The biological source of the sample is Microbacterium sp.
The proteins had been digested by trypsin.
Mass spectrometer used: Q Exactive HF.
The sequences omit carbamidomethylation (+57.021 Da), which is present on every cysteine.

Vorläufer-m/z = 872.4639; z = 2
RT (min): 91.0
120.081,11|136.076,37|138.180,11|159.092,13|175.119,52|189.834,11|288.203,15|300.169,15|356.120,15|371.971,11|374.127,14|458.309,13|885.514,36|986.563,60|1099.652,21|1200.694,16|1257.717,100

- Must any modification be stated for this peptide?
  The answer is no.

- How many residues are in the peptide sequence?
  Residue count: 18.

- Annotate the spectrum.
  175.119 is y1 | 288.203 is y2 | 356.120 is b5-H2O | 374.127 is b5 | 458.309 is y4 | 885.514 is y8 | 986.563 is y9 | 1099.652 is y10 | 1200.694 is y11 | 1257.717 is y12

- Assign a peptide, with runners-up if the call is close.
  GSGGDLGTLTEQGLAVLR
Conf.: 99%

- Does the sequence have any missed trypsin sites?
  No missed cleavages.

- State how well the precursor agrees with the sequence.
  The expected m/z is 872.4654, making the error -1.7 ppm.